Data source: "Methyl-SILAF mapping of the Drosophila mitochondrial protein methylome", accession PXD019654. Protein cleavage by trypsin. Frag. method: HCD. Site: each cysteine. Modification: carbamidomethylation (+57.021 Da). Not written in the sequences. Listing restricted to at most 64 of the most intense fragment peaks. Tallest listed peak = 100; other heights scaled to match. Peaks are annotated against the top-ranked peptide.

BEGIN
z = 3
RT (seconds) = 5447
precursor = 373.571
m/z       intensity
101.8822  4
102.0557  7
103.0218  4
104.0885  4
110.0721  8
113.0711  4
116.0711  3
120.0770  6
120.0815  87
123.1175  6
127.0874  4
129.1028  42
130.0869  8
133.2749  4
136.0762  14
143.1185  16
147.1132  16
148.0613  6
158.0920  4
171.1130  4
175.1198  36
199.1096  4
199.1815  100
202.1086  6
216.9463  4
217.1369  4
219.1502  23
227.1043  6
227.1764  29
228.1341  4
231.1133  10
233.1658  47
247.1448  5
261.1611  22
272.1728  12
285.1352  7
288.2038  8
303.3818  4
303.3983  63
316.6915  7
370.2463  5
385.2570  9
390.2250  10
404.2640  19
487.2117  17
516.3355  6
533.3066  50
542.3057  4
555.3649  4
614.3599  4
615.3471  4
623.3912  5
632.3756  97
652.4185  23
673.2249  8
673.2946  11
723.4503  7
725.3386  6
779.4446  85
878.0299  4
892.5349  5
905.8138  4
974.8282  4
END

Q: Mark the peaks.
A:
- 175.1198: y1
- 404.2640: y3
- 533.3066: y4
- 632.3756: y5
- 316.6915: y5++
- 779.4446: y6
- 390.2250: y6++
- 892.5349: y7
- 227.1764: b2
- 158.0920: y1-NH3
- 614.3599: y5-H2O
- 615.3471: y5-NH3
- 199.1815: a2
- 219.1502: internal FV-CO
- 233.1658: internal IF-CO
- 247.1448: internal FV
- 261.1611: internal IF
- 102.0557: Imm-E
- 120.0815: Imm-F

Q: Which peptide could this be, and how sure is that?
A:
1) IIIFVETKR - 0.99
Probable co-eluting peptide: VGIKAPGIIPR, 3+, precursor 374.25. Ions: y2 272.1728, y3 385.2570, y5 555.3649, b7 623.3912, y6 652.4185, y7 723.4503